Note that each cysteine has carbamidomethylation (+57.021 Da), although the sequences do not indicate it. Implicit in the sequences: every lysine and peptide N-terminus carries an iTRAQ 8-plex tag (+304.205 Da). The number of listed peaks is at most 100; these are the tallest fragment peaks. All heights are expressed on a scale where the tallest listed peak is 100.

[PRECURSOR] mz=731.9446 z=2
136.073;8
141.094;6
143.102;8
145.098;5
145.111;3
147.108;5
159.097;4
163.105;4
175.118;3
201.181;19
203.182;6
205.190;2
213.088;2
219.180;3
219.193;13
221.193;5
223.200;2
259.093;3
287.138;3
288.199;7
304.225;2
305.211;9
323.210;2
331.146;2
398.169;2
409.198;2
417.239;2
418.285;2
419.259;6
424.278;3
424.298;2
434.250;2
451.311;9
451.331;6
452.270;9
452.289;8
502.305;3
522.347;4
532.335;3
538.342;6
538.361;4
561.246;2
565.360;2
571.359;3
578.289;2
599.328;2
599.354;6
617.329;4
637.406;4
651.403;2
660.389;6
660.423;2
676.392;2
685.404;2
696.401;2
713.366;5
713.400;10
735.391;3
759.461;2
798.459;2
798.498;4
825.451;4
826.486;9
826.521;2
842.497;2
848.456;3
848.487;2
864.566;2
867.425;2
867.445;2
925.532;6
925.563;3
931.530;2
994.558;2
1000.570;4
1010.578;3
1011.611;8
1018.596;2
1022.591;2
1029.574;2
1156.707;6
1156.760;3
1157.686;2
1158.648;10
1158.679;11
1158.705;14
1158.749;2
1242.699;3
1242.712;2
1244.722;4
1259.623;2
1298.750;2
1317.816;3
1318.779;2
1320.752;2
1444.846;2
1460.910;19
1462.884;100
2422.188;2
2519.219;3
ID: FFNLVSK (prob. 0.90)
Mods: only the fixed ones
Calculated monoisotopic mass: 1461.8805 Da
Precursor error: -4.0 ppm
Explained intensity: 36%
Precursor neutral mass: 1461.875 Da
Order taken from the database: none
Fragment ions: {"tag ion": 305.211, "a_1": 424.278, "y_1": 451.311, "b_1": 452.289, "y_2": 538.342, "a_2": 571.359, "b_2": 599.354, "y_3": 637.406, "a_3": 685.404, "b_3": 713.400, "b_4": 826.486, "b_5": 925.532, "b_6-18": 994.558, "y_6": 1011.611, "prec": 1462.884}

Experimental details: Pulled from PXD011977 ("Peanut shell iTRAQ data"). The sample under study is from Arachis hypogaea. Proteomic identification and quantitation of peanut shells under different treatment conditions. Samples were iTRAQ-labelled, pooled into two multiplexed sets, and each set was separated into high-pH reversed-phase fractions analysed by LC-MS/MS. Sample details: run type: fraction series; material: shell; extract: high-pH reversed-phase peptide fraction; itraq channels: mixed treatment conditions. Digestion of the proteins employed trypsin. Data were collected on TripleTOF 5600.